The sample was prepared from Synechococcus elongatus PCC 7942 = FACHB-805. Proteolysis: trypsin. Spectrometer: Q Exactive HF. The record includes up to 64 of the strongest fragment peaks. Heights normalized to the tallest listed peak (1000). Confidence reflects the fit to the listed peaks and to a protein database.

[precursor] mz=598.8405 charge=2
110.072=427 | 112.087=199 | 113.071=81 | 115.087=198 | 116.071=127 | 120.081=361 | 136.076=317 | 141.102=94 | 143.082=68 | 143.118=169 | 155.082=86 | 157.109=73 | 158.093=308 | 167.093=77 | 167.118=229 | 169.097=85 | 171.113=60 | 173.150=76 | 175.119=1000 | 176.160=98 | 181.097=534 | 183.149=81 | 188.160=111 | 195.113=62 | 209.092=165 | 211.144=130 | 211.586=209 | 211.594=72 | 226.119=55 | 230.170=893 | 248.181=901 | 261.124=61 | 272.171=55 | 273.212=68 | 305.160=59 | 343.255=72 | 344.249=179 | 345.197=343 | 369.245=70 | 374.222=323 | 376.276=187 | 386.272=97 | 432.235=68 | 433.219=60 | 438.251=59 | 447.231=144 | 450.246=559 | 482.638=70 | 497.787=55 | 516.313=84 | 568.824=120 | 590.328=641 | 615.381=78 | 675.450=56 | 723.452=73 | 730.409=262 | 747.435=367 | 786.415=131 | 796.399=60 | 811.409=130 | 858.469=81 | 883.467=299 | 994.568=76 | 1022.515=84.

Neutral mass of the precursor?
1195.666 Da, obtained as 2 × (m/z − 1.00728).

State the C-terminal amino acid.
It is arginine (R).

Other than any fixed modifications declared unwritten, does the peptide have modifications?
Yes. Modification list: a TMT 6/10/11-plex tag on the N-terminus.

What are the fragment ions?
imm. R-17 at 112.087; imm. F at 120.081; y1-18 at 157.109; y1-17 at 158.093; y1 at 175.119; whole tag at 230.170; y2-17 at 305.160; b4^2 at 374.222; b1 at 386.272; y3-18 at 432.235; y3-17 at 433.219; b5^2 at 438.251; y3 at 450.246; b2-17 at 516.313; prec-17^2 at 590.328; b3-17 at 615.381; b4-17 at 730.409; b4 at 747.435; y6 at 811.409; b5-17 at 858.469

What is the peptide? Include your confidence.
* [+229.1629]-RFVDQFR 95%